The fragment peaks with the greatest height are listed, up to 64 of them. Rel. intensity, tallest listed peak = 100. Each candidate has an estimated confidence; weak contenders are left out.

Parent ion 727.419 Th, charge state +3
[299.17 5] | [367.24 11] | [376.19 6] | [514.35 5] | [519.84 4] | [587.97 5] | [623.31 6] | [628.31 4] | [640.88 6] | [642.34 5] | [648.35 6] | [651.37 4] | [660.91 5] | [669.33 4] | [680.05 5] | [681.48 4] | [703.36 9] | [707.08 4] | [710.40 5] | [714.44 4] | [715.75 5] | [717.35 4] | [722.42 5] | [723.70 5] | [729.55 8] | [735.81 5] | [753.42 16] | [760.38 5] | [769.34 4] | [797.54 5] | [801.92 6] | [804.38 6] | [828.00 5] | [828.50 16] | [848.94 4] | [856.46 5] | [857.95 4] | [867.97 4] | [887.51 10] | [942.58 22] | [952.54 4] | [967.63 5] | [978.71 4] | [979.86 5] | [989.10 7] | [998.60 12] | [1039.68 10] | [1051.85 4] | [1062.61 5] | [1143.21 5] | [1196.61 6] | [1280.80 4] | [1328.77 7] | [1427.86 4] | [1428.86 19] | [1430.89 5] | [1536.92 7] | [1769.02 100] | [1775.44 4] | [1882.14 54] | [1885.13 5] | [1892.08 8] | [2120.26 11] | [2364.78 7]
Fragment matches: b3 = 299.17, y10^2 = 519.84, b6-NH3 = 623.31, y13^2 = 714.44, b7 = 753.42, y7 = 797.54, y15^2 = 828.00, y9 = 967.63, y18-H2O^2 = 989.10, b11-NH3 = 1196.61, y12 = 1280.80, y13 = 1427.86, y16 = 1769.02, y17 = 1882.14
First choice: ANLINNIFELAGLGKVPLKR [90%]
Modified residues: none | Formula: C100H170N28O26 | Calculated mass: 2179.2841 Da | Source protein: Leucyl-cystinyl aminopeptidase (LNPEP, Q9UIQ6) | Species: Homo sapiens | Observed mass: 2179.235 Da | Stretches of unproven order: A1-L3, N6-I7, E9-L10, G12-L13, G14-R20

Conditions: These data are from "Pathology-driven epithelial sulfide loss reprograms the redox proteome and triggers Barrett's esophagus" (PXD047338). The sample was sourced from Homo sapiens. Sample details: material: esophageal biopsy. Proteolysis: trypsin. These spectra were measured on timsTOF Pro 2.